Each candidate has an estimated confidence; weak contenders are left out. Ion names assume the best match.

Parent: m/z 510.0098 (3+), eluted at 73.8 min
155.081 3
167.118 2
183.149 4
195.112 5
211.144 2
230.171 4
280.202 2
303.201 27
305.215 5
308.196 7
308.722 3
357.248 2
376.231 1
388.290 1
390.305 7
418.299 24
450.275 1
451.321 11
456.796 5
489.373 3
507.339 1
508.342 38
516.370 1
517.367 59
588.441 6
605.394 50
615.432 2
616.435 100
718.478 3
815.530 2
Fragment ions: 155.081 int. PG, 167.118 int. PP-CO, 183.149 int. PL-CO, 195.112 int. PP, 211.144 int. PL, 303.201 y3^2, 305.215 intact tag, 308.196 int. PPL, 390.305 a1, 418.299 b1, 451.321 y1, 456.796 y6^2, 489.373 a2, 508.342 y2, 517.367 b2, 588.441 a3, 605.394 y3, 616.435 b3, 718.478 y4, 815.530 y5
Match: (tmtpro)-IVVPPLPGK(tmtpro) - 99%
Modified residues: a TMTpro tag on the N-terminus and a TMTpro tag on K9; Chemical formula: C61[13C]14H128N12[15N]4O16; Precursor error: +2.0 ppm; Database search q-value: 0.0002; Source protein: Sorting nexin-12 (SNX12, Q9UMY4); Residues: 88-96; Residues whose order the peaks leave open: none

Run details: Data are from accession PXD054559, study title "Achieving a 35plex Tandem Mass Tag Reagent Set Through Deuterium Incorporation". The sample was prepared from Homo sapiens. Protease used: trypsin. Fragmentation method: HCD.